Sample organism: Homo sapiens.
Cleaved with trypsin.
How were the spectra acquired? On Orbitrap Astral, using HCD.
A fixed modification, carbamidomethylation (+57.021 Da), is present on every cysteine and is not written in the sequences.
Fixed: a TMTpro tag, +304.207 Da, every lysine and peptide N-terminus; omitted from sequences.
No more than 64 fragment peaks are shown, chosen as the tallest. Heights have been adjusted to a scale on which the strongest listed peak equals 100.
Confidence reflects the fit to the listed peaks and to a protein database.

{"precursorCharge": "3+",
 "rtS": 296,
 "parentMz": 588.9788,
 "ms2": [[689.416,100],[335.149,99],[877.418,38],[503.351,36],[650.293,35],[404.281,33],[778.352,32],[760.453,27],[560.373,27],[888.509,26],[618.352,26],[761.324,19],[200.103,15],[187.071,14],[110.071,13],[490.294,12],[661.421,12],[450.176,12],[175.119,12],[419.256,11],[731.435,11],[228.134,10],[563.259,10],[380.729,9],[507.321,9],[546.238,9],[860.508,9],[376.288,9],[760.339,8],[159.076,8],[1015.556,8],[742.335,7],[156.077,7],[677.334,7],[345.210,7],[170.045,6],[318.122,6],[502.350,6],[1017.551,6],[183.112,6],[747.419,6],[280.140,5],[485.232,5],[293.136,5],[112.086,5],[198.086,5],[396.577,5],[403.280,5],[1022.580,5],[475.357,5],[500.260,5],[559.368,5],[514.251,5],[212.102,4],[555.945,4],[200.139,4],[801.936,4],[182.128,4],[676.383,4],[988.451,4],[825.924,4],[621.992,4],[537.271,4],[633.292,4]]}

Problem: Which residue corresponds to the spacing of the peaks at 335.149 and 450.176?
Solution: Difference 115.027, in line with aspartate (D) (residue mass 115.027).

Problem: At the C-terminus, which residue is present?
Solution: Arginine (R)

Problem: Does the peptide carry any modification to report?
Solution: The answer is no.

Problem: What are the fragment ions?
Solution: 689.416 b4; 335.149 y2; 877.418 y7; 503.351 b2; 650.293 y5; 404.281 b1; 778.352 y6; 760.453 b5; 560.373 b3; 888.509 b6; 761.324 y6-NH3; 200.103 int AQ; 187.071 int GE; 661.421 a4; 450.176 y3; 175.119 y1; 228.134 int QV; 563.259 y4; 546.238 y4-NH3; 376.288 a1; 760.339 y6-H2O; 159.076 int GE-CO; 318.122 y2-NH3; 112.086 imm R-NH3; 475.357 a2; 200.139 int QV-CO; 988.451 y8-NH3

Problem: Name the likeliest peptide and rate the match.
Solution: {"VVGEAQVQSLDCR": 0.99}